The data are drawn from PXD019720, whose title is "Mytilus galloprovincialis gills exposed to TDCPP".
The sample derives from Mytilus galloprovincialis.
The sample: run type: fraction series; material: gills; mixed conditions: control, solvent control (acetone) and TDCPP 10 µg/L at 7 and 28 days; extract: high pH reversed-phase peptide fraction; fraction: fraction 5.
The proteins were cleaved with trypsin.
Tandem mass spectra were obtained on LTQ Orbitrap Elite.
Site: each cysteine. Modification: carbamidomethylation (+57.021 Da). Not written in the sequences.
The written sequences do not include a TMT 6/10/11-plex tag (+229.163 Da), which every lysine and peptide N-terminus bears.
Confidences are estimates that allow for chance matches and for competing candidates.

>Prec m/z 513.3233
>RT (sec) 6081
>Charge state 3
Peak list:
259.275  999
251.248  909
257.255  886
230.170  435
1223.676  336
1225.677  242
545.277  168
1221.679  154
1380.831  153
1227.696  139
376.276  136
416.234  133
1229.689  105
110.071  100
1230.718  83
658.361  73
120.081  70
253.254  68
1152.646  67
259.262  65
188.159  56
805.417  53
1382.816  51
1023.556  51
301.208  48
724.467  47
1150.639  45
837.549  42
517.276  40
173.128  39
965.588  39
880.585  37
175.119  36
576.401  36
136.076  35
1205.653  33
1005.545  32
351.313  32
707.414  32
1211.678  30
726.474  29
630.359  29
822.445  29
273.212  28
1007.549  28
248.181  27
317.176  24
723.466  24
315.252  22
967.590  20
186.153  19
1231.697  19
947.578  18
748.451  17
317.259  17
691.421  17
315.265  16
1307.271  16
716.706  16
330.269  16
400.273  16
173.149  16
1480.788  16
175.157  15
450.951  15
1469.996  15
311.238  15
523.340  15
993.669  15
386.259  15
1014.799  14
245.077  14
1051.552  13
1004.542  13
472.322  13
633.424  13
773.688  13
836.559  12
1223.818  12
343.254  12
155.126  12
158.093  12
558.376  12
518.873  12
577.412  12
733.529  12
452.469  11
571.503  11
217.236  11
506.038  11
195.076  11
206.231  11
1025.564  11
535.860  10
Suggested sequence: ADEIFKK
Probability correct: 0.45
Next best: ADELFKK - 0.45
Measured neutral mass: 1536.948 Da
Marked peaks, assuming the first: imm(F) = 120.08, whole tag = 230.17, a1 = 273.21, b1 = 301.21, y1 = 376.28, b2 = 416.23, a3 = 517.28, b3 = 545.28, b4 = 658.36, y2 = 733.53